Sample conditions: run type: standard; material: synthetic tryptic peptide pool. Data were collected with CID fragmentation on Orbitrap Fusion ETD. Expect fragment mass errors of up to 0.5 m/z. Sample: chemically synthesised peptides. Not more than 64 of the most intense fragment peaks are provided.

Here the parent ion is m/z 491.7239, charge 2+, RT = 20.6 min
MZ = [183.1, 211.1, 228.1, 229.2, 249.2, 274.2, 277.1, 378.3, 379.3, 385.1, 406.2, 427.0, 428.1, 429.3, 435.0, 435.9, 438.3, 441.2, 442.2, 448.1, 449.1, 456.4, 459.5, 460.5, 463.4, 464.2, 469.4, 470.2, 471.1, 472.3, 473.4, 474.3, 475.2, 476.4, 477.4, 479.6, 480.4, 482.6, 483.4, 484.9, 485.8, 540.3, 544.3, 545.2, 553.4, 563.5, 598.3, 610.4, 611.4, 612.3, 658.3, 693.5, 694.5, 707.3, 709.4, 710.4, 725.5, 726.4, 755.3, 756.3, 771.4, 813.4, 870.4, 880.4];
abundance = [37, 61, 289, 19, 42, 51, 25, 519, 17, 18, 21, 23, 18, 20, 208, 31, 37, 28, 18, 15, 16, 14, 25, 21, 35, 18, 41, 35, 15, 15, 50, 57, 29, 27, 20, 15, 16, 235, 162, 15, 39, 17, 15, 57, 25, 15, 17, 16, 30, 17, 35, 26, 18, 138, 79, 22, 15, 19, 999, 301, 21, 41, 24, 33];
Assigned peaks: 545.2 -> y4, 658.3 -> y5 +I, 755.3 -> y6 +P, 378.3 -> y6^2, 435.0 -> y7^2 +N, 228.1 -> b2 +IN, 438.3 -> b4 +PI, 211.1 -> b2-17, 482.6 -> precursor-18^2, 756.3 -> y6 iso1
Best candidate: INPIC[+57.0215]NDH
Probability correct: 99%
Molecular formula: C40H63N13O14S; Theoretical neutral mass: 981.4338 Da; Share of listed intensity explained: 63%; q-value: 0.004; Measured neutral mass: 981.433 Da; Cleavage: one end was not made by the enzyme; Order not fixed by the main ion series: C5-H8